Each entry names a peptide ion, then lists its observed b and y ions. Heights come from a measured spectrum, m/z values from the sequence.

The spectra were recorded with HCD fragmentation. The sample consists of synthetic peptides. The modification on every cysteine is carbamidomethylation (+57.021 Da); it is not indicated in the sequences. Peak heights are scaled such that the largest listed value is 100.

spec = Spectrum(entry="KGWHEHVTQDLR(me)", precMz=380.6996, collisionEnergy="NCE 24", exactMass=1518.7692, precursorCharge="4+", m_z=[189.135, 209.126, 273.156, 302.219, 325.831, 388.185, 417.246, 437.720, 444.555, 464.565, 488.243, 545.304, 552.273, 609.786, 638.305, 646.352, 775.363], abundance=[37, 2, 3, 100, 12, 53, 79, 30, 3, 2, 30, 38, 4, 4, 4, 15, 9], assignment=["y1", "y3(2+)", "y4(2+)", "y2", "b8(3+)", "b6(2+)", "y3", "b7(2+)", "b11(3+)", "y11(3+)", "b8(2+)", "y4", "b9(2+)", "b10(2+)", "b5", "y5", "b6"])

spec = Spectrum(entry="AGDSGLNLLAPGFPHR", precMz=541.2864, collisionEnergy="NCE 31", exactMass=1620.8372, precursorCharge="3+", m_z=[129.066, 175.119, 205.119, 244.093, 278.653, 331.125, 355.690, 388.146, 391.209, 409.231, 501.230, 556.299, 613.320, 615.273, 710.373, 728.357, 781.410, 841.441, 894.494, 912.479, 1007.578, 1121.621], abundance=[7, 7, 3, 6, 2, 3, 40, 2, 5, 24, 3, 7, 19, 10, 100, 20, 35, 4, 15, 2, 2, 2], assignment=["b2", "y1", "y3(2+)", "b3", "y4(2+)", "b4", "y6(2+)", "b5", "y7(2+)", "y3", "b6", "y4", "y5", "b7", "y6", "b8", "y7", "b9", "y8", "b10", "y9", "y10"])

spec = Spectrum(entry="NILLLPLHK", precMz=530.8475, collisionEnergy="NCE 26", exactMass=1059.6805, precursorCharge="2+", m_z=[147.113, 228.134, 284.172, 341.218, 417.284, 454.302, 473.826, 494.309, 567.386, 607.393, 720.477, 833.561, 914.582], abundance=[3, 49, 5, 31, 12, 13, 4, 35, 4, 29, 50, 100, 2], assignment=["y1", "b2", "y2", "b3", "y7(2+)", "b4", "y8(2+)", "y4", "b5", "y5", "y6", "y7", "b8"])

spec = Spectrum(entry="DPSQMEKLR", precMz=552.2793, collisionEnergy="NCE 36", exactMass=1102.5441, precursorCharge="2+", m_z=[175.119, 213.087, 288.203, 300.119, 338.694, 402.723, 416.298, 428.178, 446.239, 494.766, 545.341, 559.218, 676.381, 804.440, 891.472, 988.524], abundance=[34, 22, 12, 12, 1, 6, 21, 5, 21, 63, 35, 2, 72, 47, 100, 2], assignment=["y1", "b2", "y2", "b3", "y5(2+)", "y6(2+)", "y3", "b4", "y7(2+)", "y8(2+)", "y4", "b5", "y5", "y6", "y7", "y8"])

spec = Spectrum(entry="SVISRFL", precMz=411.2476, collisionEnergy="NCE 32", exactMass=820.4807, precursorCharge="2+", m_z=[187.108, 279.170, 435.271, 522.303, 543.325, 635.388, 734.456], abundance=[14, 3, 3, 48, 1, 100, 1], assignment=["b2", "y2", "y3", "y4", "b5", "y5", "y6"])

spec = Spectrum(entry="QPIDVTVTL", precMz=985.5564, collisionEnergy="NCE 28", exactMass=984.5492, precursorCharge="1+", m_z=[339.203, 454.230, 553.298, 654.346, 753.414, 854.462], abundance=[43, 73, 100, 97, 60, 53], assignment=["b3", "b4", "b5", "b6", "b7", "b8"])

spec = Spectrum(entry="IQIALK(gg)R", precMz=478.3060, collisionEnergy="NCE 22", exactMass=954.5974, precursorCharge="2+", m_z=[175.119, 242.150, 355.234, 357.735, 417.257, 421.764, 426.271, 530.341, 539.355, 601.378, 714.462, 781.493, 842.521], abundance=[6, 64, 13, 4, 8, 13, 6, 13, 1, 37, 100, 2, 6], assignment=["y1", "b2", "b3", "y5(2+)", "y2", "y6(2+)", "b4", "y3", "b5", "y4", "y5", "b6", "y6"])

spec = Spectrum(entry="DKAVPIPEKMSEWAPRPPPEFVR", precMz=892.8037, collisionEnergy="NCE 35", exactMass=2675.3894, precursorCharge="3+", m_z=[175.119, 244.129, 274.187, 315.166, 414.235, 421.256, 511.287, 624.372, 676.367, 740.888, 784.404, 841.457, 849.925, 913.972, 978.493, 1027.020, 1083.562, 1132.088, 1181.622, 1217.141], abundance=[37, 18, 2, 33, 21, 7, 2, 3, 9, 3, 5, 11, 5, 10, 3, 46, 5, 100, 5, 4], assignment=["y1", "b2", "y2", "b3", "b4", "y3", "b5", "b6", "y11(2+)", "y12(2+)", "y13(2+)", "y7", "y14(2+)", "y15(2+)", "y16(2+)", "y17(2+)", "y18(2+)", "y19(2+)", "y20(2+)", "y21(2+)"])